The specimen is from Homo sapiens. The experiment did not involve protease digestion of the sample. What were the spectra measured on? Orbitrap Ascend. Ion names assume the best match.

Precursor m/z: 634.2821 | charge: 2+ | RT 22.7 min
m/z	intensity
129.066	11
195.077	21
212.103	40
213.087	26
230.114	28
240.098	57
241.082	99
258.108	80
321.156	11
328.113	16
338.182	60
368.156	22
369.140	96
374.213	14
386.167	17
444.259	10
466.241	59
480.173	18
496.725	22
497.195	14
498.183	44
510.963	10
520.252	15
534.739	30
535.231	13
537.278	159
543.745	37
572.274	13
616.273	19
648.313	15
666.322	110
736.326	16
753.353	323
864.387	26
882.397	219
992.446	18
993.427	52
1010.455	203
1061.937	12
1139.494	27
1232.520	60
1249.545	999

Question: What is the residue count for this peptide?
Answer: Residue count: 10.

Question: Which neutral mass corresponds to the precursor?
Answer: From (m/z − 1.00728) × 2 we get 1266.550 Da.

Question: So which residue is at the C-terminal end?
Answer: Tyrosine (Y)

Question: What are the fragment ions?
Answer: 753.353 = y6+, 882.397 = y7+, 1010.455 = y8+, 537.278 = y4+, 666.322 = y5+, 241.082 = b2-NH3+, 369.140 = b3-NH3+, 258.108 = b2+, 338.182 = y2+, 466.241 = y3+, 240.098 = b2-H2O+, 993.427 = y8-NH3+, 498.183 = b4-NH3+, 543.745 = b9++, 534.739 = b9-H2O++, 230.114 = a2+, 1139.494 = y9+, 864.387 = y7-H2O+, 368.156 = b3-H2O+, 496.725 = y8-H2O++, 992.446 = y8-H2O+, 386.167 = b3+, 736.326 = y6-NH3+, 648.313 = y5-H2O+, 520.252 = y4-NH3+, 497.195 = b4-H2O+, 535.231 = b9-NH3++, 321.156 = y2-NH3+

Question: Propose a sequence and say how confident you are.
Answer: QEQESEAQRY (firm)

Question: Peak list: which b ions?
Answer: b2, b3 and b9.